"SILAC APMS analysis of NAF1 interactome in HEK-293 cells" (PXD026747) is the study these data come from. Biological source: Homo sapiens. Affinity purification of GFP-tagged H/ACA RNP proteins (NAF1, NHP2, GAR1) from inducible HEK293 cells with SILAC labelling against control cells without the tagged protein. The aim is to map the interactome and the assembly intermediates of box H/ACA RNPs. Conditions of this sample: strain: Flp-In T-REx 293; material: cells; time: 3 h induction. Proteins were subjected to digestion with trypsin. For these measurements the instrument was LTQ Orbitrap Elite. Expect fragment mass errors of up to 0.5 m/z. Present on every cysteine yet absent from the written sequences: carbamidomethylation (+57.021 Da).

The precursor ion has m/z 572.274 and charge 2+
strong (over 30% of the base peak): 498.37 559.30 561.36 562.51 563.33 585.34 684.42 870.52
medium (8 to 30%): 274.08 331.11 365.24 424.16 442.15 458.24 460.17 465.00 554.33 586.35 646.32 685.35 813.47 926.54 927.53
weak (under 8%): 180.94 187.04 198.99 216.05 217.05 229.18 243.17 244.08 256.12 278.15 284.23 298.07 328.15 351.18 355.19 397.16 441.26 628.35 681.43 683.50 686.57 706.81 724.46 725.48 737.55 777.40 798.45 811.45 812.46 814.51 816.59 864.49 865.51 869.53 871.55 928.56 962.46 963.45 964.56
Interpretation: SGEGEVSGLM(+15.99)R(+6.02)
Probability: 99%
Modifications: oxidation on M10 and a heavy SILAC label on R11
Formula: C38[13C]6H76N14O19S
Calculated monoisotopic mass: 1142.5333 Da
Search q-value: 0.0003
Source protein: Transcription intermediary factor 1-beta (TRIM28, Q13263)
Position in protein: 473-483
Taxon: Homo sapiens
Stretches of unproven order: S1-E3
Peak assignments:
585.34	y5+
684.42	y6+
563.33	p-H2O++
498.37	y4+
559.30	b6+
870.52	y8+
442.15	b5-H2O+
586.35	y5+ iso1
460.17	b5+
813.47	y7+
646.32	b7+
331.11	b4+
274.08	b3+
328.15	y2+
871.55	y8+ iso1
628.35	b7-H2O+
441.26	y3+
963.45	b10+
814.51	y7+ iso1
256.12	b3-H2O+
798.45	b9-H2O+
964.56	b10+ iso1